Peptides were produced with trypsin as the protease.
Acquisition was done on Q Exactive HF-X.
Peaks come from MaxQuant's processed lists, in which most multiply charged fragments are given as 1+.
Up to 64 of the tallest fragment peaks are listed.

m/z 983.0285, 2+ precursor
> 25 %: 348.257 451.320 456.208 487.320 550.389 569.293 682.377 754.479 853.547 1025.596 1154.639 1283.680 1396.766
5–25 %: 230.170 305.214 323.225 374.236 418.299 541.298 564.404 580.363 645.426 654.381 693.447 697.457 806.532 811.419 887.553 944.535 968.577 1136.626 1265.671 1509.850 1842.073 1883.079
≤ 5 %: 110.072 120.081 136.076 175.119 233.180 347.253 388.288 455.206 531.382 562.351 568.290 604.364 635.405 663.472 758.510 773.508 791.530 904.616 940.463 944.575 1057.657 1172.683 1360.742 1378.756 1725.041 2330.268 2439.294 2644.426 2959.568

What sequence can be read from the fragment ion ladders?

Taking the precursor at m/z 983.0285 with its charge of 2+, we get a neutral mass of 1964.042 Da.

y series, reading in from the C-terminus, initial value water plus a proton (19.018):
y1 451.320: +432.302 = K(+304.21)
y2 550.389: +99.069 = V
y3 697.457: +147.068 = F
y4 754.479: +57.022 = G
y5 853.547: +99.068 = V
y6 968.577: +115.030 = D
y7 1025.596: +57.019 = G
y8 1154.639: +129.043 = E
y9 1283.680: +129.041 = E
y10 1396.766: +113.086 = L/I
y11 1509.850: +113.084 = L/I
Remaining mass between the last y ion and MH+: 455.20 = C(+47.98) with the terminal +304.21

We read the b series from the N-terminus, starting from a proton (1.007):
b1 456.208: +455.201 = C(+47.98) with the terminal +304.21
b2 569.293: +113.085 = L/I
b3 682.377: +113.084 = L/I
b4 811.419: +129.042 = E
b5 940.463: +129.044 = E

The peptide matched here is [+304.2071]-C[+47.9847]LIEEGDVGFVK[+304.2071]; its mass is calculated as 1964.042 Da. Note that the steps do not separate L from I.

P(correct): 0.90
Identified fragments:
mz,ion
451.320,y1
550.389,y2
697.457,y3
754.479,y4
853.547,y5
968.577,y6
1025.596,y7
1154.639,y8
1283.680,y9
1396.766,y10
1509.850,y11
456.208,b1
569.293,b2
682.377,b3
811.419,b4
940.463,b5
1136.626,y8-18
1265.671,y9-18
1378.756,y10-18
541.298,a2
654.381,a3
120.081,Imm-F
305.214,cleaved tag